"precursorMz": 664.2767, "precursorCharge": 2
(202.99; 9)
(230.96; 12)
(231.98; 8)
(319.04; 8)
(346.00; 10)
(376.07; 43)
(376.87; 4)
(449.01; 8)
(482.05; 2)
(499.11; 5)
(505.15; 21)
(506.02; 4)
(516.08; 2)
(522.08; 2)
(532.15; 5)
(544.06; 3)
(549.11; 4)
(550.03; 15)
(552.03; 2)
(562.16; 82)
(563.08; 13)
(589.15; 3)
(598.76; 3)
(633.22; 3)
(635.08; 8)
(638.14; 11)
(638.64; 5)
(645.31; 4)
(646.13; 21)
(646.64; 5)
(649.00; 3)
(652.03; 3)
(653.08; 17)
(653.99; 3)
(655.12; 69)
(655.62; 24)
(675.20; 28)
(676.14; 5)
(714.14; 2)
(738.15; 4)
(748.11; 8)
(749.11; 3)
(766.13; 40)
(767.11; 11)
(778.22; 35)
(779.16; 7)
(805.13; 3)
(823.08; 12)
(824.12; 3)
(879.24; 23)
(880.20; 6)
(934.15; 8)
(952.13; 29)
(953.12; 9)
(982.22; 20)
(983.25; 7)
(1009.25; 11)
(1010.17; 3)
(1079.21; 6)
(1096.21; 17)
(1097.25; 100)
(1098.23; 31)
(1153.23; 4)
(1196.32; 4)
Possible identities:
- MVDCTCLGEGSGR (confidence 0.99)
Modifications: none; Calculated mass: 1326.5366 Da; Precursor error: +1.7 ppm; Explained intensity: 88%; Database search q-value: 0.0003; Taxon: Homo sapiens; Stretches of unproven order: none
What each peak is:
(202.99; 9) <a2>
(230.96; 12) <b2>
(231.98; 8) <y2>
(319.04; 8) <y3>
(346.00; 10) <b3>
(376.07; 43) <y4>
(376.87; 4) <y4 isotope>
(449.01; 8) <b4>
(482.05; 2) <n/a>
(499.11; 5) <n/a>
(505.15; 21) <y5>
(506.02; 4) <y5 isotope>
(516.08; 2) <n/a>
(522.08; 2) <a5>
(532.15; 5) <b5-H2O>
(544.06; 3) <y6-H2O>
(549.11; 4) <y11++>
(550.03; 15) <b5>
(552.03; 2) <n/a>
(562.16; 82) <y6>
(563.08; 13) <y6 isotope>
(589.15; 3) <n/a>
(598.76; 3) <y12++>
(633.22; 3) <n/a>
(635.08; 8) <b6-H2O>
(638.14; 11) <n/a>
(638.64; 5) <n/a>
(645.31; 4) <n/a>
(646.13; 21) <n/a>
(646.64; 5) <n/a>
(649.00; 3) <n/a>
(652.03; 3) <n/a>
(653.08; 17) <b6>
(653.99; 3) <b6 isotope>
(655.12; 69) <precursor-H2O++>
(655.62; 24) <n/a>
(675.20; 28) <y7>
(676.14; 5) <y7 isotope>
(714.14; 2) <n/a>
(738.15; 4) <a7>
(748.11; 8) <b7-H2O>
(749.11; 3) <b7-H2O isotope>
(766.13; 40) <b7>
(767.11; 11) <b7 isotope>
(778.22; 35) <y8>
(779.16; 7) <y8 isotope>
(805.13; 3) <b8-H2O>
(823.08; 12) <b8>
(824.12; 3) <b8 isotope>
(879.24; 23) <y9>
(880.20; 6) <y9 isotope>
(934.15; 8) <b9-H2O>
(952.13; 29) <b9>
(953.12; 9) <b9 isotope>
(982.22; 20) <y10>
(983.25; 7) <y10 isotope>
(1009.25; 11) <b10>
(1010.17; 3) <b10 isotope>
(1079.21; 6) <n/a>
(1096.21; 17) <b11>
(1097.25; 100) <y11>
(1098.23; 31) <y11 isotope>
(1153.23; 4) <b12>
(1196.32; 4) <y12>

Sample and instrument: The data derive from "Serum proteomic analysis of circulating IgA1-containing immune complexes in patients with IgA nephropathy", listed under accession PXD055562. Material from Homo sapiens was analysed. Enzyme: trypsin. Note that the instrument was LTQ Orbitrap Velos. Fragment m/z values are accurate only to about 0.5.